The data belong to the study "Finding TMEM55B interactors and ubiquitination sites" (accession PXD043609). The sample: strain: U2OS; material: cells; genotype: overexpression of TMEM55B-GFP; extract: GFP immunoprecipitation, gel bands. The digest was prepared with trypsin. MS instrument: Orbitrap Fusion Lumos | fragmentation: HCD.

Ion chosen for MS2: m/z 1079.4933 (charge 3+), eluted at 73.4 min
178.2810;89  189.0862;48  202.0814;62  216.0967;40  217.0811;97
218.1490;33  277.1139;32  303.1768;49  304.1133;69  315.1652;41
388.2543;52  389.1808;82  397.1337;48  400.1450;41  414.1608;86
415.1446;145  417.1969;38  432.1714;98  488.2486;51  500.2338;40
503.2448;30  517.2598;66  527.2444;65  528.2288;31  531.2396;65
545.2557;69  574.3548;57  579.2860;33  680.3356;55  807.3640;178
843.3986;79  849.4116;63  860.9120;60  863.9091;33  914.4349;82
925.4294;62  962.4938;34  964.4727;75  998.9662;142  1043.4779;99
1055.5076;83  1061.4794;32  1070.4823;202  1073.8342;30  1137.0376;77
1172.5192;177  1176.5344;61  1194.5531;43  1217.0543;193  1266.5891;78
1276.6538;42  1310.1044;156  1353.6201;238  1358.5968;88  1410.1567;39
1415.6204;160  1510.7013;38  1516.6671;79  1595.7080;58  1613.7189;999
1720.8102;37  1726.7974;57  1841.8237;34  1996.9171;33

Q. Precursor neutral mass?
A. Neutral mass: 3235.458 Da; formula: (m/z − 1.00728) × 3.

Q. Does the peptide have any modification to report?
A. Yes, it is modified: carbamidomethylation on C9 and carbamidomethylation on C22.

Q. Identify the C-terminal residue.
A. K, lysine.

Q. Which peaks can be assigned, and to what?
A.
mz,ion
189.0862,a2+
217.0811,b2+
218.1490,y2+
304.1133,b3+
315.1652,SNL internal
388.2543,y4+
400.1450,b4-H2O+
503.2448,a5+
531.2396,b5+
574.3548,y6+
849.4116,y8+
860.9120,y16++
925.4294,y17++
962.4938,y9+
998.9662,y18++
1055.5076,y19++
1137.0376,y20++
1217.0543,y21++
1266.5891,y22++
1276.6538,y12+
1310.1044,y23++
1353.6201,y24++
1410.1567,y25++
1510.7013,y27++
1516.6671,b13+
1720.8102,y16+
1996.9171,y18+

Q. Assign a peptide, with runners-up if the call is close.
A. SESNLSSVC(+57.02)YIFESNNEGEKIC(+57.02)DSVGLAK 99%